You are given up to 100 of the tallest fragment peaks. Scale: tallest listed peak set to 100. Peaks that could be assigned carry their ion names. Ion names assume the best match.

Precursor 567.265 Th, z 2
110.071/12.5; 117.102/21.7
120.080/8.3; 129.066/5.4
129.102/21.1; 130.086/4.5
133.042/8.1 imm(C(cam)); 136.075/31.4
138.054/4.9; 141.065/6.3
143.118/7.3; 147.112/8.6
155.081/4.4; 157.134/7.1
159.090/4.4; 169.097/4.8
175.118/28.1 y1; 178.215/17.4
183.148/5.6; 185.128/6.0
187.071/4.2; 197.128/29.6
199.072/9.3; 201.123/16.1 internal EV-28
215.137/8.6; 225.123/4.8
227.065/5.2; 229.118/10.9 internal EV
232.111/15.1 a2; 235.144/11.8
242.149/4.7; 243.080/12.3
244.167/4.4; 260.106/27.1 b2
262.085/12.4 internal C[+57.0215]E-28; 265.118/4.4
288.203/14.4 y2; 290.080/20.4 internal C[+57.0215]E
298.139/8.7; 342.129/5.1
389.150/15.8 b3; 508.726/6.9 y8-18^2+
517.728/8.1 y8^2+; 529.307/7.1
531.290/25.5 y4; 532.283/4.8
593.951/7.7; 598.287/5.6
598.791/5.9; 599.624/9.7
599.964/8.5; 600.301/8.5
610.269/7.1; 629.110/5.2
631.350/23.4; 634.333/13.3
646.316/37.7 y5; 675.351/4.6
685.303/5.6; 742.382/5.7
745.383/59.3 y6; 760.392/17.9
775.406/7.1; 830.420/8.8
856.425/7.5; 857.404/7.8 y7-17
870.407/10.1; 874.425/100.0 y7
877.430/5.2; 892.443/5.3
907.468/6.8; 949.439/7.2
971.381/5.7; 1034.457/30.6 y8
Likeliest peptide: VC[+57.0215]EVDNELR
Estimated confidence: 99%
Chemical formula: C45H76N14O18S
Monoisotopic mass: 1132.5183 Da
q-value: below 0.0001
Taxon: Homo sapiens
Observed mass: 1132.515 Da

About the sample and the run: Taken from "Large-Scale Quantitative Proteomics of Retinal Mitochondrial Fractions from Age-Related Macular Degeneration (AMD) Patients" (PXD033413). In terms of species, the sample is from Homo sapiens. Sample details: material: retinal pigment epithelium, organelle-enriched fraction; clinical group: early AMD (Minnesota Grading System stage 2). Proteins were subjected to digestion with trypsin. Mass spectrometer: Orbitrap Fusion Lumos.